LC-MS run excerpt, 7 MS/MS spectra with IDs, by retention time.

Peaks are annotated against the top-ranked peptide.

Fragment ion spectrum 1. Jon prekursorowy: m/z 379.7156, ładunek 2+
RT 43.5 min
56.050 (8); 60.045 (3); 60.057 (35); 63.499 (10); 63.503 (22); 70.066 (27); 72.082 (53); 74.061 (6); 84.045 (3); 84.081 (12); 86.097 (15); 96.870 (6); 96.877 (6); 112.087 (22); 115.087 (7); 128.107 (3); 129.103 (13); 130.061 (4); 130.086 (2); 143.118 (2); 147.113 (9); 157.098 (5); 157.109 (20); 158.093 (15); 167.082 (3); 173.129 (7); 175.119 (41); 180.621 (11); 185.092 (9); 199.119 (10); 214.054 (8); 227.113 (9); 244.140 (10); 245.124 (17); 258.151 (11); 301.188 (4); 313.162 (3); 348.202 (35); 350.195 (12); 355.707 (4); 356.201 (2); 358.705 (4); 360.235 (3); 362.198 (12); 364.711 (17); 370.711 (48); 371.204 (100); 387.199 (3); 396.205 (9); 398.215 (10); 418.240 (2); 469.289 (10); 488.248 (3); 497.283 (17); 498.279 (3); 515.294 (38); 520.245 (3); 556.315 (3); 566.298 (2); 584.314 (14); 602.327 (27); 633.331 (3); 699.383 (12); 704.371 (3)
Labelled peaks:
- 60.05: Imm-S
- 70.07: Imm-P
- 72.08: Imm-V
- 112.09: Imm-R-17
- 129.10: int GV-28
- 157.10: int GV
- 157.11: y1-18
- 158.09: y1-17
- 167.08: int SP-18
- 175.12: y1
- 185.09: int SP
- 227.11: b2-17
- 244.14: b2
- 245.12: y2-17
- 258.15: y5^2
- 370.71: p-18^2
- 371.20: p-17^2
- 398.22: b4
- 418.24: y4
- 469.29: a5
- 497.28: b5
- 515.29: y5
- 584.31: b6
- 602.33: y6
Candidates, best first:
#1 RSPGVSR 0.90

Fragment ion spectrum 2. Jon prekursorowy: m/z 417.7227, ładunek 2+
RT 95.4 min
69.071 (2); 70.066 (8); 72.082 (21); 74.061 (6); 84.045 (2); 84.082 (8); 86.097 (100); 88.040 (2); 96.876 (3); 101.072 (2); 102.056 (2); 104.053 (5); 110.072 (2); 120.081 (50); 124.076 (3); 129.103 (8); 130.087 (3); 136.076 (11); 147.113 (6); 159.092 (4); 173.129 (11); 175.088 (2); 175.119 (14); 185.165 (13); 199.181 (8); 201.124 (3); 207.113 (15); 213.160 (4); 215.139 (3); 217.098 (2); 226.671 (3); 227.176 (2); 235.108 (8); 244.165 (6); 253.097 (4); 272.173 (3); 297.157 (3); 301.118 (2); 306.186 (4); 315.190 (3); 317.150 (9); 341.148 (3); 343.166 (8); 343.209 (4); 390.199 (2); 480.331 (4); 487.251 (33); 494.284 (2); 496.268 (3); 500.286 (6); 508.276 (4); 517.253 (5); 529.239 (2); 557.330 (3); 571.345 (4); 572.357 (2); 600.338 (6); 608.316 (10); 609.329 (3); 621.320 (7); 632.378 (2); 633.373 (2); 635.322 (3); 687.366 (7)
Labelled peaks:
- 70.07: Imm-P
- 84.05: Imm-E-18
- 84.08: Imm-K-17
- 86.10: Imm-L/I
- 102.06: Imm-E
- 120.08: Imm-F
- 129.10: y1-18
- 130.09: y1-17
- 147.11: y1
- 173.13: int SI-28
- 201.12: int SI
- 207.11: a2
- 217.10: b2-18
- 235.11: b2
- 341.15: int PNE
- 390.20: y3
- 487.25: y4
- 600.34: y5
- 687.37: y6
Candidates, best first:
#1 FSIPNEK 0.98

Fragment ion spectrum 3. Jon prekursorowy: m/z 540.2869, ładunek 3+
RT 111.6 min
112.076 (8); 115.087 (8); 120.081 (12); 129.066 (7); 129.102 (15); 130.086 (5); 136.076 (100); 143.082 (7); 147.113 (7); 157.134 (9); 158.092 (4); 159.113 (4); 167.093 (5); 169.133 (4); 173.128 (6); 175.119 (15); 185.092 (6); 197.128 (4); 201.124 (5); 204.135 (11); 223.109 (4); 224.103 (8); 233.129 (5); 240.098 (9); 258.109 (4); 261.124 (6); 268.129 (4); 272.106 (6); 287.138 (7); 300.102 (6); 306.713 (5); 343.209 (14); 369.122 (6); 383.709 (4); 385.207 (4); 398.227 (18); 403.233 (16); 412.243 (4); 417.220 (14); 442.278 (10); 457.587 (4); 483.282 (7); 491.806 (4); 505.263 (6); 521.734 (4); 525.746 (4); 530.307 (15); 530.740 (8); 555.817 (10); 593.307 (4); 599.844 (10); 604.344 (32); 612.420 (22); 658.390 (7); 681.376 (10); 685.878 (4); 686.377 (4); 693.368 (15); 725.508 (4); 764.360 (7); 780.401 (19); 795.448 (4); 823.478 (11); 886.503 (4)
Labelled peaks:
- 136.08: Imm-Y
- 158.09: y1-17
- 175.12: y1
- 240.10: b2-18
- 258.11: b2
- 306.71: y5^2
- 491.81: y8^2
- 599.84: y10^2
- 612.42: y5
- 681.38: y11^2
- 725.51: y6
Candidates, best first:
#1 EQYSEEQLPVIKR 0.99

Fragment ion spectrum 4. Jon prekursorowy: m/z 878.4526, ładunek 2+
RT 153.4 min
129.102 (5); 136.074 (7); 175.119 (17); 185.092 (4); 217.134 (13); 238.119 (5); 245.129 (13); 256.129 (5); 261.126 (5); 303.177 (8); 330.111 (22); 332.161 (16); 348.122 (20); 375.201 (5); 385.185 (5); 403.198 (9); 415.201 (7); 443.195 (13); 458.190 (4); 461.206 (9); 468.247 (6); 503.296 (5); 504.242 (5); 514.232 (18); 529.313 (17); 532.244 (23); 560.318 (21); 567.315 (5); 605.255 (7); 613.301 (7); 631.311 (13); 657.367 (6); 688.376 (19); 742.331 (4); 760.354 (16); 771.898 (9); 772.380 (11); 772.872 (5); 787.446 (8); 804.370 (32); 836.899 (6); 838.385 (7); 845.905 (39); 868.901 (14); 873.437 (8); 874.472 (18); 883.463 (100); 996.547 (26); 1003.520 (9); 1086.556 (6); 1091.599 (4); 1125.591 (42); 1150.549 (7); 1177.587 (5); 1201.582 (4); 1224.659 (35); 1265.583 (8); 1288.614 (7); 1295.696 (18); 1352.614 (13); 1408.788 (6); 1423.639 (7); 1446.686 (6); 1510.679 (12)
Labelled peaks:
- 175.12: y1
- 261.13: int M(ox)L
- 330.11: b3-18
- 348.12: b3
- 443.20: b4-18
- 461.21: b4
- 468.25: b5-64
- 514.23: b5-18
- 529.31: y5
- 532.24: b5
- 567.32: b6-64
- 613.30: b6-18
- 631.31: b6
- 657.37: y6
- 760.35: b7
- 873.44: b8
- 883.46: y8
- 996.55: y9
- 1125.59: y10
- 1224.66: y11
- 1295.70: y12
- 1408.79: y13
Candidates, best first:
#1 EAM(ox)LAVEIPEQPGSLR 0.99
Probably co-isolated: FPSASDM(ox)ESVQGSIQR [z=2] - b2 245.13, y2 303.18, b3 332.16, b4 403.20, y4 503.30, y5 560.32, b6 605.26, y6 688.38, y7 787.45, y8 874.47, y9 1003.52, y10 1150.55, y11 1265.58, y12 1352.61, y13 1423.64, y14 1510.68

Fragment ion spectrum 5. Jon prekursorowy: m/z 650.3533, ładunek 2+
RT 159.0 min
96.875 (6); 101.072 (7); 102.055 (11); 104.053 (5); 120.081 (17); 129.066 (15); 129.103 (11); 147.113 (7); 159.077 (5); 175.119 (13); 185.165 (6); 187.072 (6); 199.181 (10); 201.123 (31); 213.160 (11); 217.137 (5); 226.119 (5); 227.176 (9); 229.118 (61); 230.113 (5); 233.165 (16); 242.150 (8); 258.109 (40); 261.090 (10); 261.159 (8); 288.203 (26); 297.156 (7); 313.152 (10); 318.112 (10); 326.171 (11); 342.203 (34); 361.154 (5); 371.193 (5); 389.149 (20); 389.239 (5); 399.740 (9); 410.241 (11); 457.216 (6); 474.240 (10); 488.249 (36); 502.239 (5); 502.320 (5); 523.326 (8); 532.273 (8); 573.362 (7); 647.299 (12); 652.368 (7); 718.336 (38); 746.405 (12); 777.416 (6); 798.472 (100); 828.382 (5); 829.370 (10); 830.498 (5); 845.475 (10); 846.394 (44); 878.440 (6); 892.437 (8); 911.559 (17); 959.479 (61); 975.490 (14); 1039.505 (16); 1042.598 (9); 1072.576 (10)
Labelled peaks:
- 101.07: a2
- 102.06: Imm-E
- 104.05: Imm-M
- 129.07: b2
- 129.10: y1-18
- 147.11: y1
- 230.11: a3
- 258.11: b3
- 297.16: int PQA
- 318.11: int GEM
- 361.15: a4
- 389.15: b4
- 389.24: y3
- 399.74: y7^2
- 410.24: int LPQA
- 474.24: a5
- 502.24: b5
- 502.32: y4
- 523.33: int PQALL
- 573.36: y5
- 652.37: int PQALLE
- 798.47: y7
- 911.56: y8
- 1042.60: y9
Candidates, best first:
#1 AGEMLPQALLEK 0.99
Probably co-isolated: DLILQADEDLR [z=2] - y1 175.12, b2 229.12, y2 288.20, b3 342.20, y4 532.27, y5 647.30, y6 718.34, y7 846.39, y8 959.48

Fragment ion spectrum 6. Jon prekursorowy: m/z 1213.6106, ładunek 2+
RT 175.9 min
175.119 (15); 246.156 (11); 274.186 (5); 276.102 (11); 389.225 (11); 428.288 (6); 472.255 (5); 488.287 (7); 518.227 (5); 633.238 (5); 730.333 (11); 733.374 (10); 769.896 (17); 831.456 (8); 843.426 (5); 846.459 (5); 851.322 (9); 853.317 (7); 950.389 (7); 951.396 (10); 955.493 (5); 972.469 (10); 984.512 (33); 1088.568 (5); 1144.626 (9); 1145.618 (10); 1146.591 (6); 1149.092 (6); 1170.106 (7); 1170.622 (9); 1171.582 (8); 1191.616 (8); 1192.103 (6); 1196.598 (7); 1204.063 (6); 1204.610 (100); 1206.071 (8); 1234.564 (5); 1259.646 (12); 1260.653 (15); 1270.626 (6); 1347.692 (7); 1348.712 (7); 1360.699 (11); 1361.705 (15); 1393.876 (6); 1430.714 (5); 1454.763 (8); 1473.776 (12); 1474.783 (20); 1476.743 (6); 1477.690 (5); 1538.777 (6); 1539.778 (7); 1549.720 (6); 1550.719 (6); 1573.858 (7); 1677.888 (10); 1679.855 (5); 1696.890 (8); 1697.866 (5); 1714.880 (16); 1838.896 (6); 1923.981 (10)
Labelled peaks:
- 175.12: y1
- 246.16: y2
- 472.26: y4
- 730.33: b6
- 843.43: b7
- 955.49: y8
- 972.47: b8
- 984.51: y17^2
- 1149.09: y20^2
- 1171.58: y10
- 1204.61: p-18^2
- 1270.63: y11
- 1454.76: y13
- 1679.86: y15-17
- 1696.89: y15
Candidates, best first:
#1 EITDRDLEAIVSEQVQQPEAR 0.99

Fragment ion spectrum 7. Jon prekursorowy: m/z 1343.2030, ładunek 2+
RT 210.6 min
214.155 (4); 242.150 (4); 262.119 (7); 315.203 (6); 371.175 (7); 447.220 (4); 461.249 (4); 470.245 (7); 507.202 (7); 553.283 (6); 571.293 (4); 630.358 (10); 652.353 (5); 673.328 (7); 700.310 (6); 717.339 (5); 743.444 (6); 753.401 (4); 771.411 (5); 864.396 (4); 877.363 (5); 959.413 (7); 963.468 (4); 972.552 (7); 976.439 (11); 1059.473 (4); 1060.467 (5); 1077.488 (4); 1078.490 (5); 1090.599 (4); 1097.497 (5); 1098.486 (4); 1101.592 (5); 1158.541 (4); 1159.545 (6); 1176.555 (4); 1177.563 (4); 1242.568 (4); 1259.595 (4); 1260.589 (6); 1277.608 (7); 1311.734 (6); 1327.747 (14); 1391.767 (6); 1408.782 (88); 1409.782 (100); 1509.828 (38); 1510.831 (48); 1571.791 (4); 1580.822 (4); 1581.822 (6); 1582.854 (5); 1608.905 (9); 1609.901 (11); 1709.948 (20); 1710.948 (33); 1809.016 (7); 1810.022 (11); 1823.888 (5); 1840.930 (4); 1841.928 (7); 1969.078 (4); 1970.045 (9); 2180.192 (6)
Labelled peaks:
- 214.16: int QL-28
- 242.15: int QL
- 262.12: b2
- 371.18: int PLC(cam)
- 470.25: int PLC(cam)V
- 507.20: b4
- 571.29: int PLC(cam)VT
- 630.36: y6
- 700.31: b6-17
- 717.34: b6
- 743.44: y7
- 877.36: b7
- 959.41: b8-17
- 972.55: y9
- 976.44: b8
- 1059.47: b9-18
- 1060.47: b9-17
- 1077.49: b9
- 1078.49: b9 isotope
- 1101.59: y10
- 1158.54: b10-18
- 1176.56: b10
- 1177.56: b10 isotope
- 1259.60: b11-18
- 1260.59: b11-17
- 1277.61: b11
- 1311.73: y12
- 1391.77: y13-17
- 1408.78: y13
- 1409.78: y13 isotope
- 1509.83: y14
- 1510.83: y14 isotope
- 1608.91: y15
- 1609.90: y15 isotope
- 1709.95: y16
- 1710.95: y16 isotope
- 1809.02: y17
- 1810.02: y17 isotope
Candidates, best first:
#1 FNMNPLC(cam)VTVTPPLETQLGAQNLK 0.90

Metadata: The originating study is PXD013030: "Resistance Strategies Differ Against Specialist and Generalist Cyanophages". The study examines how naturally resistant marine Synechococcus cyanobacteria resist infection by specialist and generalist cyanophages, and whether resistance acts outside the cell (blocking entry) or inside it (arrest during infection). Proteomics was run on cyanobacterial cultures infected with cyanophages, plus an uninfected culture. Recorded for this sample: organism: Synechococcus; treatment: cyanophage infection. The sample was digested using trypsin. Precursors were fragmented using HCD; instrument: Q Exactive.